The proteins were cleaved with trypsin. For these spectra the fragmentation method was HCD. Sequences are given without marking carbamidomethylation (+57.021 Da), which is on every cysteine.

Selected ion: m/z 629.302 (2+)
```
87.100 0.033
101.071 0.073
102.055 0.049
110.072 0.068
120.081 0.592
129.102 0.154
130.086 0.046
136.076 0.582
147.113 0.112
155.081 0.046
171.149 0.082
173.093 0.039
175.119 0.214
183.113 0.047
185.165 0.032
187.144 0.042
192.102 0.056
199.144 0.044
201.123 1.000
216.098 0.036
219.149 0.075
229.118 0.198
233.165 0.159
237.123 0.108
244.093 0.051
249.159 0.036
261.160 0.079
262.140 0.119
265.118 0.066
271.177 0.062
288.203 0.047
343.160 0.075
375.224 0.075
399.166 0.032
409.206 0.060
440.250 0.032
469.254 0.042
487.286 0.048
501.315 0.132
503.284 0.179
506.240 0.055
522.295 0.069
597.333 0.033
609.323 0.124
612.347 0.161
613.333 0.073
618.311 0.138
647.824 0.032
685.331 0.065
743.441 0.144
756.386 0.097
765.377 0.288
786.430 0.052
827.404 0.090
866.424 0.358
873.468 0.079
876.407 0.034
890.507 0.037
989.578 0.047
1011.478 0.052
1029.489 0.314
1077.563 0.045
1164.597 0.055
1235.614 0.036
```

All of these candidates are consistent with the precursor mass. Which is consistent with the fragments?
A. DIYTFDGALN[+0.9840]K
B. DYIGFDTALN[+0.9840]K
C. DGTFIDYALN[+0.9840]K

The answer is A. For the b and y ions, the match counts are 9 for A, 4 for B and 4 for C.

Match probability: 99%
Peak assignments:
mz,ion
147.113,y1
262.140,y2
375.224,y3
503.284,y5
618.311,y6
765.377,y7
866.424,y8
1029.489,y9
229.118,b2
129.102,y1-H2O
130.086,y1-NH3
1011.478,y9-H2O
506.240,y9-H2O 2+
201.123,a2
237.123,int(YT-CO)
244.093,int(DGA)
265.118,int(YT)
120.081,immonium F
136.076,immonium Y